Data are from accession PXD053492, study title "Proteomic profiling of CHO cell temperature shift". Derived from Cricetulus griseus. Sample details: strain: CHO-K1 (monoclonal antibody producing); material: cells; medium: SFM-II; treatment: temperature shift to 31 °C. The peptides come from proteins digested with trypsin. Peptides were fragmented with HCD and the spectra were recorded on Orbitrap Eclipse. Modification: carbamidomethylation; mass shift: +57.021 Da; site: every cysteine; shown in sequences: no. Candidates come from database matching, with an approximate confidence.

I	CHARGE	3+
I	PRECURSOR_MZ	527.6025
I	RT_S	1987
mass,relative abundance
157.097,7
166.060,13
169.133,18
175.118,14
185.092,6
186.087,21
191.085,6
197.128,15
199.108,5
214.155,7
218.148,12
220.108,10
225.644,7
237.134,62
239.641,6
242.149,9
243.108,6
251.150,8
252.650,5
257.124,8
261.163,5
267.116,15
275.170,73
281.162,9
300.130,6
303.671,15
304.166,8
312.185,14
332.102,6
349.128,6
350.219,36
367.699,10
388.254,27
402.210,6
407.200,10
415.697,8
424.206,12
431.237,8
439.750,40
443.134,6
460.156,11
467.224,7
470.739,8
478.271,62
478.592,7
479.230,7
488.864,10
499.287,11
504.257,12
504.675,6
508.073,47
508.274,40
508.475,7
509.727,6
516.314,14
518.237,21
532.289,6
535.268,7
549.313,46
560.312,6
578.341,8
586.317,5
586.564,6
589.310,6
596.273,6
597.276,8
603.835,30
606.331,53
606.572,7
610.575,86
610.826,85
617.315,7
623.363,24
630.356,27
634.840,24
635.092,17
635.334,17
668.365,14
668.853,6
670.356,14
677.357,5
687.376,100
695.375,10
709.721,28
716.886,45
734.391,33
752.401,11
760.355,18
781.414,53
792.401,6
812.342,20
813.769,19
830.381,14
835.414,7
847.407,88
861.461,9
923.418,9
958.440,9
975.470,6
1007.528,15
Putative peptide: VHIQAGQCGNQIGAK
Chance of being right: 0.50
Competing matches: VHLQAGQCGNQIGAK (0.50)
Peak labels (first sequence): 218.15 y2, 275.17 y3, 388.25 y4, 516.31 y5, 630.36 y6, 687.38 y7, 847.41 y8, 424.21 y8++, 975.47 y9, 237.13 b2, 350.22 b3, 478.27 b4, 239.64 b4++, 549.31 b5, 606.33 b6, 303.67 b6++, 734.39 b7, 367.70 b7++, 597.28 b11++, 499.29 y5-NH3, 670.36 y7-NH3, 830.38 y8-NH3, 415.70 y8-NH3++, 958.44 y9-NH3, 532.29 b5-NH3, 589.31 b6-NH3, 467.22 b9-H2O++, 578.34 a6, 186.09 internal-GQ, 214.16 internal-IQ-CO, 242.15 internal-IQ, 243.11 internal-NQ, 251.15 internal-HI, 257.12 internal-QAG, 300.13 internal-GNQ, 332.10 internal-CGN, 460.16 internal-QCGN